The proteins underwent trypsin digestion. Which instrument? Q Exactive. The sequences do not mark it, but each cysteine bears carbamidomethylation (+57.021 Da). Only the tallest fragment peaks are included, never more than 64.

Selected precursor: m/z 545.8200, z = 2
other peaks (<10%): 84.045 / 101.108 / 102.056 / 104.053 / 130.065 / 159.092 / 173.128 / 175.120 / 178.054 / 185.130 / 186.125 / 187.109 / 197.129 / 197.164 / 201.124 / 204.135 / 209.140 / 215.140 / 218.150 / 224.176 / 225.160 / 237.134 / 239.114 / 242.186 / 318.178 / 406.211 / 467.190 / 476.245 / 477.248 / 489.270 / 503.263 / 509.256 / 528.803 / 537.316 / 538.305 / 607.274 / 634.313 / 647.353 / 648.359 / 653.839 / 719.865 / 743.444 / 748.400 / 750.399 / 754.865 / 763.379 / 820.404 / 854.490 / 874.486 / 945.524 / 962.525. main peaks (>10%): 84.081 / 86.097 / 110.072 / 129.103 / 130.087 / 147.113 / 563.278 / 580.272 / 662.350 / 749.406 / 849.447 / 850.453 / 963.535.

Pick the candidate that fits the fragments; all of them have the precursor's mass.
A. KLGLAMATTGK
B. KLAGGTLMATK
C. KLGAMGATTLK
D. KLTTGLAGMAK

D

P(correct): 0.99
Fragment ions:
  147.113 y1
  218.150 y2
  406.211 y4
  477.248 y5
  647.353 y7
  748.400 y8
  849.447 y9
  962.525 y10
  242.186 b2
  129.103 y1-H2O
  130.087 y1-NH3
  201.124 y2-NH3
  224.176 b2-H2O
  225.160 b2-NH3
  101.108 a1
  84.081 immonium K-NH3
  86.097 immonium L/I
  104.053 immonium M